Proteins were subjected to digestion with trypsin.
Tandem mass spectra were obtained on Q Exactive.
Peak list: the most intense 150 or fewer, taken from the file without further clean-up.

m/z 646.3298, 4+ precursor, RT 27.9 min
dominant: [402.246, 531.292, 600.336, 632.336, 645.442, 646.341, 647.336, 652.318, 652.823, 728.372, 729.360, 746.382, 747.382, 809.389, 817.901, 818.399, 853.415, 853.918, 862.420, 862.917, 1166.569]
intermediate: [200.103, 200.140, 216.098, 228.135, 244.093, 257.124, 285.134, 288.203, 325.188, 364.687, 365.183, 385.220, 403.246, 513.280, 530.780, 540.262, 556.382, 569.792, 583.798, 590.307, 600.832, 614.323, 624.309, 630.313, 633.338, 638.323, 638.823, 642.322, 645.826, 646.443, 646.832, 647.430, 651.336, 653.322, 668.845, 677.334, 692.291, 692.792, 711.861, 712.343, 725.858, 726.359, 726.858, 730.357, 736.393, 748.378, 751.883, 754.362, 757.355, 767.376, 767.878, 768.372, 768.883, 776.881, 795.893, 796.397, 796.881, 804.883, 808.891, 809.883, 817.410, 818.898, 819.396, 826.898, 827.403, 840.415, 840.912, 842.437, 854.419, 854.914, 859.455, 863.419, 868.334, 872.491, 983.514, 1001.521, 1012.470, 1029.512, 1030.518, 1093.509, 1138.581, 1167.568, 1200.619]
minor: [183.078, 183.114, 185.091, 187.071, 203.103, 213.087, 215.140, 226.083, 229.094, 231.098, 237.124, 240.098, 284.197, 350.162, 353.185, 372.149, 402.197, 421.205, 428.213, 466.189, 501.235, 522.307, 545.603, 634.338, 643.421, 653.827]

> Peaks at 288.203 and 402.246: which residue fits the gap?
Spacing 114.043 -> asparagine (N), residue mass 114.043.

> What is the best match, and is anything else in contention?
1. DQQQRPLYHHFTTAINTENIR 0.99

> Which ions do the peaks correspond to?
  185.091 int TT-H2O
  200.140 int IN-CO
  203.103 int TT
  213.087 int TE-H2O
  216.098 a(2)
  226.083 b(2)-H2O
  228.135 int IN
  231.098 int TE
  244.093 b(2)
  257.124 int QQ
  285.134 int HF
  288.203 y(2)
  364.687 y(6)-H2O^2
  365.183 y(6)-NH3^2
  372.149 b(3)
  385.220 y(3)-NH3
  402.246 y(3)
  403.246 y(3)+i
  421.205 int FTTA
  513.280 y(4)-H2O
  531.292 y(4)
  614.323 y(5)-H2O
  632.336 y(5)
  633.338 y(5)+i
  634.338 y(5)+2i
  652.318 b(10)^2
  652.823 b(10)^2+i
  653.322 b(10)^2+2i
  653.827 b(10)^2+3i
  725.858 b(11)^2
  726.359 b(11)^2+i
  726.858 b(11)^2+2i
  728.372 y(6)-H2O
  729.360 y(6)-NH3
  730.357 y(6)-NH3+i
  746.382 y(6)
  747.382 y(6)+i
  767.376 b(12)-H2O^2
  767.878 b(12)-H2O^2+i
  768.372 b(12)-H2O^2+2i
  817.901 b(13)-H2O^2
  818.399 b(13)-H2O^2+i
  818.898 b(13)-H2O^2+2i
  819.396 b(13)-H2O^2+3i
  826.898 b(13)^2
  827.403 b(13)^2+i
  842.437 y(7)-NH3
  853.415 b(14)-H2O^2
  853.918 b(14)-H2O^2+i
  854.419 b(14)-H2O^2+2i
  854.914 b(14)-H2O^2+3i
  859.455 y(7)
  862.420 b(14)^2
  862.917 b(14)^2+i
  863.419 b(14)^2+2i
  1001.521 a(8)
  1029.512 b(8)
  1030.518 b(8)+i
  1138.581 a(9)
  1166.569 b(9)
  1167.568 b(9)+i

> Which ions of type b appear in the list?
b2, b3, b8, b9, b10, b11, b13 and b14.